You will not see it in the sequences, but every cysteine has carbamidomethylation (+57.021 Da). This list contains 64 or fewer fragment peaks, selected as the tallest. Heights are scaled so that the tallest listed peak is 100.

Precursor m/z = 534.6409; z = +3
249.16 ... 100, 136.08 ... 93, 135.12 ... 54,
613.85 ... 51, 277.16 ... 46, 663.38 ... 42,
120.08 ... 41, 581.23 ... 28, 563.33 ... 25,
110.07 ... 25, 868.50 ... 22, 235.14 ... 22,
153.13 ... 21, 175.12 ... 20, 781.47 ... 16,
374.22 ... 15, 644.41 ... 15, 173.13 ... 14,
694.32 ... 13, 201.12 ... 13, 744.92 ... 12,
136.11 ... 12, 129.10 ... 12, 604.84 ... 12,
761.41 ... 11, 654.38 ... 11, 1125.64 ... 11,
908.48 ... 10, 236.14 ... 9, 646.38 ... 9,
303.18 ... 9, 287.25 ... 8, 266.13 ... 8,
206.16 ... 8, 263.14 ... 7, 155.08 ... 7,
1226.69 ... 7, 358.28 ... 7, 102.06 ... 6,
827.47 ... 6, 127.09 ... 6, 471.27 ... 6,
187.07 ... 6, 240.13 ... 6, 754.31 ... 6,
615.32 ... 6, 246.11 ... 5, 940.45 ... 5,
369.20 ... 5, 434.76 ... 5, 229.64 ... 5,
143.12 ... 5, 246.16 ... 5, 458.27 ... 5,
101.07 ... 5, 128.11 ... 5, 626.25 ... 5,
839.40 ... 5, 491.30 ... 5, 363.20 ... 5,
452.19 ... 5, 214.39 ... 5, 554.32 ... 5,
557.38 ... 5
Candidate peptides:
1) IYVTGSLSHSAQAK[Label:13C(6)]K[Label:13C(6)]: 0.99
Modifications: a heavy SILAC label on K14 and a heavy SILAC label on K15
Molecular formula: C58[13C]12H116N20O22
Mass error: +2.1 ppm
Bonds covered: 12 of 14
Organism: Mus musculus
Residues the ladder does not order: G5-S6, A11-Q12
Peaks accounted for: [(101.07, "imm. Q"), (110.07, "imm. H"), (135.12, "y1-H2O"), (136.08, "imm. Y"), (136.11, "y1-NH3"), (153.13, "y1"), (173.13, "int(VT-CO)"), (201.12, "int(VT)"), (206.16, "int(AK[Label:13C(6)])"), (235.14, "int(YV-CO)"), (246.11, "int(TGS)"), (249.16, "a2"), (263.14, "int(YV)"), (277.16, "b2"), (287.25, "y2"), (358.28, "y3"), (434.76, "y8 2+"), (491.30, "y9 2+"), (554.32, "y11-H2O 2+"), (557.38, "y5"), (563.33, "y11 2+"), (604.84, "y12-H2O 2+"), (613.85, "y12 2+"), (644.41, "y6"), (654.38, "y13-H2O 2+"), (663.38, "y13 2+"), (744.92, "y14 2+"), (781.47, "y7"), (868.50, "y8"), (1125.64, "y11"), (1226.69, "y12")]

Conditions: The sample comes from Mus musculus. Experimental condition: treatment: pulsed SILAC heavy lysine diet. Cleavage enzyme: trypsin. Fragmentation by HCD.